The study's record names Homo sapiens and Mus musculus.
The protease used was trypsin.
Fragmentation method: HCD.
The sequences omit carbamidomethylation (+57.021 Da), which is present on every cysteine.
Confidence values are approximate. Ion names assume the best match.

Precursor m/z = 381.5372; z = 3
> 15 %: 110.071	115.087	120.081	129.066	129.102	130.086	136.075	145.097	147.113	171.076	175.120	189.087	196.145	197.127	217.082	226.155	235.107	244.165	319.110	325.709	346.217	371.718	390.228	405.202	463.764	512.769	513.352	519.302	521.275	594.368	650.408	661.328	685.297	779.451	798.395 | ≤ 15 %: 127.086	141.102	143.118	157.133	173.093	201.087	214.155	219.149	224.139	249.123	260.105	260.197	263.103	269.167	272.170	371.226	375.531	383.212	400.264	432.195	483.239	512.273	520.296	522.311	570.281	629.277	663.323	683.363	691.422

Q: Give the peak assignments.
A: 110.071 [Imm-H], 120.081 [Imm-F], 129.102 [y1-H2O], 130.086 [y1-NH3], 147.113 [y1], 189.087 [a2], 217.082 [b2], 226.155 [y2-H2O], 244.165 [y2], 325.709 [y5 2+], 375.531 [prec-H2O 3+], 390.228 [y6 2+], 463.764 [y7 2+], 512.273 [y8-H2O 2+], 513.352 [y4], 521.275 [y8 2+], 570.281 [int FEHR], 650.408 [y5], 779.451 [y6]

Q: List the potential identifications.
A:
  TDFEHRIPK 99%

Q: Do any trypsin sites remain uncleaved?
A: Missed after R6; count 1.

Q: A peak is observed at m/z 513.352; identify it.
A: The peak at m/z 513.352 is y4: the last 4 residues (RIPK), charge 1+.